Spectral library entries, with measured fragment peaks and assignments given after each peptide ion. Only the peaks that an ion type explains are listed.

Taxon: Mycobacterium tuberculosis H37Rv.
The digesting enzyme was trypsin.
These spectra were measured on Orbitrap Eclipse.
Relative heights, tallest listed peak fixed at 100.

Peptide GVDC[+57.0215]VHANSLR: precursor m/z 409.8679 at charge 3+
129.102,100 = a2
175.119,72 = y1
560.317,70 = y5
697.377,63 = y6
349.191,55 = y6++
110.071,51 = imm H
158.092,23 = y1-NH3
796.440,17 = y7
489.279,17 = y4
472.256,10 = y4-NH3
536.249,10 = y9++
Confidence: confident

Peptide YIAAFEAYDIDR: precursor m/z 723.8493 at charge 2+
1170.545,100 = y10
249.160,83 = a2
1028.470,51 = y8
136.076,36 = imm Y
1099.508,35 = y9
277.155,33 = b2
752.361,32 = y6
881.402,32 = y7
348.193,26 = b3
175.119,20 = y1
681.322,15 = y5
403.232,13 = y3
120.081,10 = imm F
518.258,8 = y4
290.148,7 = y2
863.394,5 = y7-H2O
277.119,4 = int. FE
256.165,4 = int. IAA
1283.625,3 = y11
Confidence: confident

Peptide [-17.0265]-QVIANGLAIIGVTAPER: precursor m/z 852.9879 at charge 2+
729.394,100 = y7
566.297,95 = b6
1026.597,82 = y10
842.478,79 = y8
955.559,56 = y9
750.419,40 = b8
573.303,33 = y5
679.382,31 = b7
401.218,29 = y3
324.194,23 = b3
472.255,22 = y4
175.120,16 = y1
733.393,15 = b8-NH3
672.373,15 = y6
662.356,14 = b7-NH3
509.278,13 = b5
1310.751,11 = y13
296.198,10 = a3
395.232,10 = b4
651.390,8 = a7
356.198,8 = int. IANG
384.191,8 = y3-NH3
732.402,8 = b8-H2O
242.151,6 = int. GLA
299.172,6 = int. IAN
243.109,6 = int. ANG
355.235,6 = int. GLAI
Confidence: confident

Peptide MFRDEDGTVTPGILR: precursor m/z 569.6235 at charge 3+
555.362,100 = y5
656.411,36 = y6
278.184,35 = y5++
952.384,28 = b8
934.374,27 = b8-H2O
458.309,25 = y4
794.316,17 = b6
175.118,13 = y1
851.335,13 = b7
1051.453,11 = b9
1023.454,8 = a9
924.388,7 = a8
755.481,7 = y7
328.707,6 = y6++
201.123,5 = int. TV
268.168,5 = int. PGI
288.202,5 = y2
173.128,5 = int. TV-CO
467.690,5 = b8-H2O++
120.080,5 = imm F
171.112,4 = int. GI
155.081,4 = int. PG
251.121,4 = a2
538.336,4 = y5-NH3
679.293,4 = b5
271.176,3 = y2-NH3
Confidence: confident

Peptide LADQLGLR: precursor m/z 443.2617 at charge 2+
175.119,100 = y1
772.430,83 = y7
701.394,33 = y6
271.177,32 = y2-NH3
288.203,24 = y2
157.133,21 = a2
158.092,19 = y1-NH3
586.366,18 = y5
185.128,14 = b2
345.224,14 = y3
458.307,10 = y4
569.342,7 = y5-NH3
Confidence: confident